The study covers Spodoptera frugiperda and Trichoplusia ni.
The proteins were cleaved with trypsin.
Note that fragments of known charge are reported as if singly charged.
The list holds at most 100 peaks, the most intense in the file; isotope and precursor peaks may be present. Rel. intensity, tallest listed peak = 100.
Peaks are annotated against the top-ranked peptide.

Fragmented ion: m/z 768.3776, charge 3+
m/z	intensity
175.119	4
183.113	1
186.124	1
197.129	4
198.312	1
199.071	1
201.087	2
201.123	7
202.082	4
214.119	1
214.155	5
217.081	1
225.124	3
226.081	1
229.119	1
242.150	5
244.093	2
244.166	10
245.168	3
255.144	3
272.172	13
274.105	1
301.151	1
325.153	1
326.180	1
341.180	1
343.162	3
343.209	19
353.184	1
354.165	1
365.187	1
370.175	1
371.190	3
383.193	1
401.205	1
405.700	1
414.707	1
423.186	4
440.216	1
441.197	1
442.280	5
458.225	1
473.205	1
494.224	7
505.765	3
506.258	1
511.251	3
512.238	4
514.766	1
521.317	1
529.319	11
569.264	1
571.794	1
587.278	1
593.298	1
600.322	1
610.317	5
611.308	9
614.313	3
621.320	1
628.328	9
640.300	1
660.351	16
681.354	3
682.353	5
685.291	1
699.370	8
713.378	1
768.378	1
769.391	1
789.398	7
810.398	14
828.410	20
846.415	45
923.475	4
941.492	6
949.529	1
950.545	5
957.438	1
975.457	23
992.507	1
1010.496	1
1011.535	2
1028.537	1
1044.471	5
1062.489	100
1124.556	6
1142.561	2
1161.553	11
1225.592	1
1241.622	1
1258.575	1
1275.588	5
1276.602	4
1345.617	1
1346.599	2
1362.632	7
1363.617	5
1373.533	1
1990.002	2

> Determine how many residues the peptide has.
Its length is 22 residues.

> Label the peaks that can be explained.
175.119 (y_1 +R), 272.172 (y_2 +P), 343.209 (y_3 +A), 442.280 (y_4 +V), 660.351 (y_6 +MS), 789.398 (y_7 +E), 846.415 (y_8 +G), 975.457 (y_9 +E), 1062.489 (y_10 +S), 1161.553 (y_11 +V), 1275.588 (y_12 +N), 1362.632 (y_13 +S), 242.150 (b_2 +QL), 371.190 (b_3 +E), 458.225 (b_4 +S), 628.328 (b_6 +AV), 699.370 (b_7 +A), 828.410 (b_8 +E), 941.492 (b_9 +I), 1028.537 (b_10 +S), 1142.561 (b_11 +N), 255.144 (y_2-NH3), 326.180 (y_3-NH3), 414.707 (y_8-H2O^2), 957.438 (y_9-H2O), 1044.471 (y_10-H2O), 1258.575 (y_12-NH3), 1345.617 (y_13-NH3), 225.124 (b_2-NH3), 353.184 (b_3-H2O), 354.165 (b_3-NH3), 440.216 (b_4-H2O), 441.197 (b_4-NH3), 511.251 (b_5-H2O), 512.238 (b_5-NH3), 610.317 (b_6-H2O), 611.308 (b_6-NH3), 681.354 (b_7-H2O), 810.398 (b_8-H2O), 923.475 (b_9-H2O), 1124.556 (b_11-H2O), 214.155 (a_2), 768.378 (precursor^3), 183.113 (internal-IS-H2O), 186.124 (internal-NV-CO), 199.071 (internal-ES-H2O), 201.087 (internal-AE), 201.123 (internal-IS), 202.082 (internal-SN), 214.119 (internal-NV), 217.081 (internal-ES), 274.105 (internal-SEG), 301.151 (internal-SNV), 401.205 (internal-LESA), 1276.602 (y_12+i)

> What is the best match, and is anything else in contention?
QLESAVAEISNVSEGEMSVAPR (99%)

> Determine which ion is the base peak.
The peak at m/z 1062.489 is the ion y_10, which here means the last 10 residues (SEGEMSVAPR), charge 1+.

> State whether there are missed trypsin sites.
None present.